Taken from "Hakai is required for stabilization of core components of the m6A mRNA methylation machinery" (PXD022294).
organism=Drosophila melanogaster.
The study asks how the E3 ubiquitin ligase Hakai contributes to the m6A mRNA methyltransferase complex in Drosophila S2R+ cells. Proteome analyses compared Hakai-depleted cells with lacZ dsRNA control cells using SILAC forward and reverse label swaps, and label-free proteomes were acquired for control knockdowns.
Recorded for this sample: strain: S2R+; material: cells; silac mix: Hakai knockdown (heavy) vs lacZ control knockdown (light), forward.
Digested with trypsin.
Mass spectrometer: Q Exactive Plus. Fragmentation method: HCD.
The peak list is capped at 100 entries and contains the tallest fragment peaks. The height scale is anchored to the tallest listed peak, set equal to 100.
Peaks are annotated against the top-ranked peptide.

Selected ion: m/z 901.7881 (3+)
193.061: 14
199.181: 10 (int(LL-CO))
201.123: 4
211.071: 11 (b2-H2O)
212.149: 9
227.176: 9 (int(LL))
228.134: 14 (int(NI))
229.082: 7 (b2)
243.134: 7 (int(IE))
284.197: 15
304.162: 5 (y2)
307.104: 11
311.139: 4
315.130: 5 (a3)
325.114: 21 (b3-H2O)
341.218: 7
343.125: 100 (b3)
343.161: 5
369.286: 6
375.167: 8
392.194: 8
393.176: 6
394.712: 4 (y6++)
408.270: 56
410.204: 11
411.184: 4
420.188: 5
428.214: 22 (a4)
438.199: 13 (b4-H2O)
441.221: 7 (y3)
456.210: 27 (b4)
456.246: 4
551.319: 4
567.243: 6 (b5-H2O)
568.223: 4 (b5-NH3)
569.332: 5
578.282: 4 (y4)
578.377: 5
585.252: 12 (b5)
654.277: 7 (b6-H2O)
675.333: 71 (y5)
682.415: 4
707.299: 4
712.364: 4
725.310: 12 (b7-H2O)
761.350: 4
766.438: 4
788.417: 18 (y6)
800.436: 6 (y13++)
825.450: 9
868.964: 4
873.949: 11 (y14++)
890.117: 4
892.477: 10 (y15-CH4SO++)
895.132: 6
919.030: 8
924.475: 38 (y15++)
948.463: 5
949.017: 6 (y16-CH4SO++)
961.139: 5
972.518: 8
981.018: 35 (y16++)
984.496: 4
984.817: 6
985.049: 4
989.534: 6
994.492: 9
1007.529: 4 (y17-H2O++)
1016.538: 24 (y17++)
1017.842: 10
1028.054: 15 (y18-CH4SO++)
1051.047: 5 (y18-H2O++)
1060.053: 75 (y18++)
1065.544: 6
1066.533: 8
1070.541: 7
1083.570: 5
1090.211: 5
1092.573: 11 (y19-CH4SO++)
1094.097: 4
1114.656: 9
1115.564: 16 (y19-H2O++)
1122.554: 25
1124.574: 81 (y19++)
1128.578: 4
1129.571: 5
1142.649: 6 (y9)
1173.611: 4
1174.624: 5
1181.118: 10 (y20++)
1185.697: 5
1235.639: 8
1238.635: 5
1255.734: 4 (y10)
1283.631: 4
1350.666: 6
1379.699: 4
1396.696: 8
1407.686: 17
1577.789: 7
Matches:
1) (+42.01)-EGNIESALTM(+15.99)TNELLQLLPHHER [leaning, 75%]
Neutral mass: 2702.342 Da